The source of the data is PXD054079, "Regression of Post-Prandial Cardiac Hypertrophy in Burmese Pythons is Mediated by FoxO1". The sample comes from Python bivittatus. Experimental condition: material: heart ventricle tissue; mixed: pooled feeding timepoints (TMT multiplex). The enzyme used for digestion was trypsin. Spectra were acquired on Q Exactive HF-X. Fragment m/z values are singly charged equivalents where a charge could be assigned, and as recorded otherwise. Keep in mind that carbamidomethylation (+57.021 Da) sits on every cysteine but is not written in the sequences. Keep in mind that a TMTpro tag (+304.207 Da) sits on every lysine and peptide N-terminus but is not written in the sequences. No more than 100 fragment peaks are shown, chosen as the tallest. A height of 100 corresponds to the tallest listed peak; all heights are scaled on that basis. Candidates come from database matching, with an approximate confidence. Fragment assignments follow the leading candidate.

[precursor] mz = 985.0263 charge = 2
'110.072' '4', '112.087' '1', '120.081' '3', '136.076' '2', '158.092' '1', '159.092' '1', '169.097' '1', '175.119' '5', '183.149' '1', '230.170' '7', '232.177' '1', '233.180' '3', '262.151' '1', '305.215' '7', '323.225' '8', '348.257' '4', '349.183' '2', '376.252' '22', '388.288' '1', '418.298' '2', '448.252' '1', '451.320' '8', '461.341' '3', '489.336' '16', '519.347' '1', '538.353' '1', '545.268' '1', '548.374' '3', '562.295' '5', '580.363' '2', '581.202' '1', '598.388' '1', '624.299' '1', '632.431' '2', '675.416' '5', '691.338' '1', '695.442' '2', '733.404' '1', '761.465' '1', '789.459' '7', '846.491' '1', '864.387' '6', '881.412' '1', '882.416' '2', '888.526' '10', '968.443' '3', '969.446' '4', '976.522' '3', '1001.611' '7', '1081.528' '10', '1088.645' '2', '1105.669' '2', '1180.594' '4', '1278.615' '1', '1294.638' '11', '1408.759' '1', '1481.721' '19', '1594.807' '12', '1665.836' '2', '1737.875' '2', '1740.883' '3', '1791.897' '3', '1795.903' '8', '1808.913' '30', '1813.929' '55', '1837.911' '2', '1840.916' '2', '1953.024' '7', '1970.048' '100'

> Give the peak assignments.
y1 175.119, y2 262.151, y3 349.183, y4 448.252, y5 562.295, y6 691.338, y7 881.412, y8 968.443, y9 1081.528, y10 1180.594, y11 1294.638, b1 376.252, b2 489.336, b3 675.416, b4 789.459, b5 888.526, b6 1001.611, b7 1088.645, y1-NH3 158.092, y5-NH3 545.268, y7-NH3 864.387, a1 348.257, a2 461.341, a4 761.465, precursor-NH3++ 976.522, Imm-R-NH3 112.087, Imm-W 159.092, whole tag 305.215

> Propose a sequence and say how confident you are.
AIWNVISW(+3.99)ENVSSR [probable]

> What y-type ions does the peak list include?
y1, y2, y3, y4, y5, y6, y7, y8, y9, y10 and y11.